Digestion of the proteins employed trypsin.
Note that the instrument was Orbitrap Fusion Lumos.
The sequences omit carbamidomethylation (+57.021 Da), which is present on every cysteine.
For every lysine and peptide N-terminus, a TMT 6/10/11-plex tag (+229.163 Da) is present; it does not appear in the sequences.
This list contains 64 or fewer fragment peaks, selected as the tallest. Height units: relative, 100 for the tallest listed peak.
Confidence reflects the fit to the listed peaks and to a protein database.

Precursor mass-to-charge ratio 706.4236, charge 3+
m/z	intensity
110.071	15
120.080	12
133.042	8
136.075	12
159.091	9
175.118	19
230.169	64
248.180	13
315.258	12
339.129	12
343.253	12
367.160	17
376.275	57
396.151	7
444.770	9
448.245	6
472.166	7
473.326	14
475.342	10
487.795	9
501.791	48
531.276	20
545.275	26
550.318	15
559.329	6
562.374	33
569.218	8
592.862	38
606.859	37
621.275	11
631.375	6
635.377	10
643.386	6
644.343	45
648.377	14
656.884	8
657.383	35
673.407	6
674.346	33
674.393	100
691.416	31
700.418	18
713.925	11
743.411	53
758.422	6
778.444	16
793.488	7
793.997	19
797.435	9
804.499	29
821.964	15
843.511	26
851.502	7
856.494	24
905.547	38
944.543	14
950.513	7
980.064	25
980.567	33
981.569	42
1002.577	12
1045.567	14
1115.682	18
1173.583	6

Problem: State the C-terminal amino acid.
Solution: Lysine, K.

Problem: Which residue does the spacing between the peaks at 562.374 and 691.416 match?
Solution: The two peaks differ by 129.042; this matches glutamate (E), residue mass 129.043.

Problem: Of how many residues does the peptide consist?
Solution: 12 residues.

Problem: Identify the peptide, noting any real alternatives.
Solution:
- WDKNPLTLESVK [99%]

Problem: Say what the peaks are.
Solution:
674.393 → y4-NH3
230.169 → cleaved tag
376.275 → y1
501.791 → b4^2+
905.547 → y6
606.859 → b6^2+
657.383 → b7^2+
562.374 → y3
691.416 → y4
804.499 → y5
531.276 → b2
793.997 → y10^2+
700.418 → precursor-H2O^3+
1115.682 → y8
778.444 → b9^2+
550.318 → b5^2+
821.964 → b10^2+
648.377 → b7-H2O^2+
1002.577 → b4
713.925 → b8^2+
475.342 → y2
159.091 → immonium W
444.770 → b3^2+
851.502 → y11^2+
673.407 → y4-H2O

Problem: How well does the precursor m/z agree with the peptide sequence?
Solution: The m/z should be 706.4240 in theory, so the error is -0.5 ppm.

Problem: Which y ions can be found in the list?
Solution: y1, y2, y3, y4, y5, y6, y8, y10 and y11.

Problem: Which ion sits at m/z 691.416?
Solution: m/z 691.416 is labelled y4, which refers to the last 4 residues (ESVK), charge 1+.